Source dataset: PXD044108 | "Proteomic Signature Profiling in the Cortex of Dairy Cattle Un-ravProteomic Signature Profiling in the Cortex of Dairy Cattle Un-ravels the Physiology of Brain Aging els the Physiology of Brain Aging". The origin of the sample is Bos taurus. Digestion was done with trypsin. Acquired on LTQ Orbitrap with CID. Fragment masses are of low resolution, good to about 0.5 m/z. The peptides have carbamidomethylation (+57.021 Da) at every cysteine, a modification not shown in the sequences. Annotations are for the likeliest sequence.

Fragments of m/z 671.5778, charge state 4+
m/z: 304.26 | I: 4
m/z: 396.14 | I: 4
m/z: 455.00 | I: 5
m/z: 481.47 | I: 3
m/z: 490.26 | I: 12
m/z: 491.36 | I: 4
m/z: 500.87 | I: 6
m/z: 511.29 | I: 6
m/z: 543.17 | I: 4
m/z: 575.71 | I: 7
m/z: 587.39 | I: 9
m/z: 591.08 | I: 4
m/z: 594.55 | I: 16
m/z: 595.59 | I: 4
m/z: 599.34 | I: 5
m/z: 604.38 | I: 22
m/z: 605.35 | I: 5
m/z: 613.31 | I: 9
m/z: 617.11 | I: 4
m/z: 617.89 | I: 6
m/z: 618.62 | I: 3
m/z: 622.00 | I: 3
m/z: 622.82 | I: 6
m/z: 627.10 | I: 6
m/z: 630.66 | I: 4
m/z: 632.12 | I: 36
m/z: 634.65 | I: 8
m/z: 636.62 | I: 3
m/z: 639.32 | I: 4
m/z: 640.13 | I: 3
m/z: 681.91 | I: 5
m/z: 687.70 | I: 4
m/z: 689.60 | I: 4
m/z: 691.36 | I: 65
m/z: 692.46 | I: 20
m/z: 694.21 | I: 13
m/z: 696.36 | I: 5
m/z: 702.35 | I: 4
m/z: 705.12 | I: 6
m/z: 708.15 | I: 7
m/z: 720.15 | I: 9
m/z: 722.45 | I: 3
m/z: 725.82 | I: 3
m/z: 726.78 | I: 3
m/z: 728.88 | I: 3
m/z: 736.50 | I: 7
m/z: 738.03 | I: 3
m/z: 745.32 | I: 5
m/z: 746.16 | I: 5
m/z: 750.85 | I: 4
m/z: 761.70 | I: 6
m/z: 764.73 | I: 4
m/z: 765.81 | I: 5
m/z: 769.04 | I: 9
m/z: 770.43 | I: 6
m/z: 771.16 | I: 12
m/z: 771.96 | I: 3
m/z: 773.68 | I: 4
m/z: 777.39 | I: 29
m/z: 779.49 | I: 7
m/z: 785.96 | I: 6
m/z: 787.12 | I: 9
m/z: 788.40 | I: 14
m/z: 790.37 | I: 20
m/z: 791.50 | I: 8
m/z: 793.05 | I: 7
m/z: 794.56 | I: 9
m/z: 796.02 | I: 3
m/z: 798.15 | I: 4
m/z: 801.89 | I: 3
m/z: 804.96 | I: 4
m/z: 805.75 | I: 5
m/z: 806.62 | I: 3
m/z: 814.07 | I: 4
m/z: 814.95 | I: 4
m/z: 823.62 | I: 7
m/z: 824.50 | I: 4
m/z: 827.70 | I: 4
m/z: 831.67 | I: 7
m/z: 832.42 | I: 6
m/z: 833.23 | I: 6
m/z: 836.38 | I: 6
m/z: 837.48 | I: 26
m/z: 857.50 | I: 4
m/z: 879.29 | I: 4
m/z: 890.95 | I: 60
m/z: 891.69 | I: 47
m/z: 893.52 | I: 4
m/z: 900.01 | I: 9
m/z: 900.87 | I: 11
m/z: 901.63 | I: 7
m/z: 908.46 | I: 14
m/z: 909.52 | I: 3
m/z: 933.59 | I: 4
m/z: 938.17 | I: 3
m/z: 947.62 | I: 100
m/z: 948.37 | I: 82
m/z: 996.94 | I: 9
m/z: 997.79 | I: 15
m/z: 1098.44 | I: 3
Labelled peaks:
y2: 304.26
y3: 490.26
y3 13C: 491.36
b16^3+: 594.55
y4: 604.38
y4 13C: 605.35
b17^3+: 632.12
y5: 691.36
y5 13C: 692.46
b19^3+: 694.21
b14^2+: 769.04
b8: 779.49
y6: 790.37
y6 13C: 791.50
b22^3+: 837.48
b16^2+: 890.95
b9: 908.46
b9 13C: 909.52
b17^2+: 947.62
b18^2+: 996.94
Best candidate: LSHPSDAAEIQQMKEDLVSNWER - 99%
Modified residues: none | Chemical formula: C114H179N33O40S | Calculated mass: 2682.2708 Da | Matched intensity: 44% | Cleavages seen: 10 of 22 | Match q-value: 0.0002 | Protein: Spectrin alpha chain, erythrocytic 1 (SPTA1, F1MMQ8) | Measured neutral mass: 2682.282 Da | Order taken from the database: L1-A8, I10-K14, E15-D16